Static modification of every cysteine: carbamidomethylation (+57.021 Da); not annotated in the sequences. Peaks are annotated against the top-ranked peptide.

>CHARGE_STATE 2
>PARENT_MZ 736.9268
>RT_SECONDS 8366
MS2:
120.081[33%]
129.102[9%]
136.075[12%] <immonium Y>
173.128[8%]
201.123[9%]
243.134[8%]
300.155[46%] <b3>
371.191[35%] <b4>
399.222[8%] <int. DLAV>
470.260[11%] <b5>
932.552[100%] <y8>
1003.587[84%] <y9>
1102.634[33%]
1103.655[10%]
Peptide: ADLAVAPLAITYVR
Posterior probability: 90%
Runners-up: -
Chemical formula: C68H113N17O19
Calculated monoisotopic mass: 1471.8399 Da
Precursor mass error: -0.6 ppm
Backbone bonds with an ion: 4 of 13
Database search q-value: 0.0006

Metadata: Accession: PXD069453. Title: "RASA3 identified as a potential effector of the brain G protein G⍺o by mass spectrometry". Derived from Mus musculus. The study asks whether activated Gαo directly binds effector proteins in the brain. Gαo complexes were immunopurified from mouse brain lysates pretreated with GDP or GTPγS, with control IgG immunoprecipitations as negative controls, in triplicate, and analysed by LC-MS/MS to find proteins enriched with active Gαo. Conditions of this sample: material: whole brain lysate immunoprecipitate; treatment: anti-Gαo IP, GTPγS; dose: 100 µM nucleotide; extract: gel plug in-gel tryptic digest. Digestion was done with trypsin. The mass spectrometer was Q Exactive Plus.